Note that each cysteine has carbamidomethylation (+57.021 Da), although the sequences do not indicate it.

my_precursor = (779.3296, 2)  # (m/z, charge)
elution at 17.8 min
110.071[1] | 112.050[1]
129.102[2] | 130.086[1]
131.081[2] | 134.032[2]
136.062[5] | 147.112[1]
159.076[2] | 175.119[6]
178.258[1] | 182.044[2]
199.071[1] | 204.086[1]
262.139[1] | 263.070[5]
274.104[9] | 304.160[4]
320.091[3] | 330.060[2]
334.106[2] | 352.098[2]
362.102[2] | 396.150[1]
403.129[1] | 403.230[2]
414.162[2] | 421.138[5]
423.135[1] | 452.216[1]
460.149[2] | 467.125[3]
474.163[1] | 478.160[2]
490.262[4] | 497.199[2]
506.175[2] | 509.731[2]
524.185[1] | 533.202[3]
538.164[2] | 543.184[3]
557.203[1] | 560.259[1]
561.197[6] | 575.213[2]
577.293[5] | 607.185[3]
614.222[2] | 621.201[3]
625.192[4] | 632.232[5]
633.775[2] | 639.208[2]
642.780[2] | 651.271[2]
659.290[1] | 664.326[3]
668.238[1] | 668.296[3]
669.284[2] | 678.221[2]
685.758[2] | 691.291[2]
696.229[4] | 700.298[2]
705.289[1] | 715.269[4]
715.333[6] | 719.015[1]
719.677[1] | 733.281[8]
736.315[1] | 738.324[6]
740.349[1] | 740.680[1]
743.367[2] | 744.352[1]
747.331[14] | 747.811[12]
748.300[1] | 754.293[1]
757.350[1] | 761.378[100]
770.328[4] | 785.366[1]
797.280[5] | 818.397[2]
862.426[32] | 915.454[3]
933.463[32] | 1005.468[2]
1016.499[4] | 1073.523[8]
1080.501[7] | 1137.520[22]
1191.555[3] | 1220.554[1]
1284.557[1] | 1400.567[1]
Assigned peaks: y(1) = 175.119; y(2) = 304.160; y(3) = 403.230; y(4) = 490.262; y(5) = 577.293; y(6) = 664.326; y(7) = 761.378; y(8) = 862.426; y(9) = 933.463; y(10) = 1080.501; y(11) = 1137.520; y(12) = 1284.557; y(12)++ = 642.780; y(13)++ = 700.298; b(2) = 159.076; b(3) = 274.104; b(4) = 421.138; b(5) = 478.160; b(6) = 625.192; b(7) = 696.229; b(8) = 797.280; y(7)-H2O = 743.367; y(7)-NH3 = 744.352; y(9)-H2O = 915.454; y(10)-CH4SO = 1016.499; y(11)-CH4SO = 1073.523; y(12)-CH4SO = 1220.554; y(12)-H2O++ = 633.775; y(13)-CH4SO++ = 668.296; y(13)-H2O++ = 691.291; b(4)-H2O = 403.129; b(5)-CH4SO = 414.162; b(5)-H2O = 460.149; b(6)-CH4SO = 561.197; b(6)-H2O = 607.185; b(7)-CH4SO = 632.232; b(7)-H2O = 678.221; b(8)-CH4SO = 733.281; a(2) = 131.081; a(7) = 668.238; precursor-CH4SO++ = 747.331; precursor-H2O++ = 770.328; int. DM(ox) = 263.070; int. DM(ox)G = 320.091; int. ADM(ox) = 334.106; int. M(ox)GM(ox) = 352.098; int. M(ox)GM(ox)A = 423.135; int. DM(ox)GM(ox) = 467.125
Candidates, best first:
  SADM(ox)GM(ox)ATPSSSVER, 0.99
Modified residues: oxidation on M4 and oxidation on M6 | Chemical formula: C59H100N18O27S2 | Error: -0.0 ppm | Cleavages seen: 13 of 14 | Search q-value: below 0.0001 | Source protein: Probable helicase senataxin (Setx, A2AKX3)

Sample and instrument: The origin of the sample is Mus musculus. Experimental condition: strain: Min6; material: pancreatic beta cell line cells; treatment: anti-Flag pull-down; extract: Flag immunoprecipitation eluate. The protease used was trypsin. Acquisition: HCD on Orbitrap Fusion Lumos.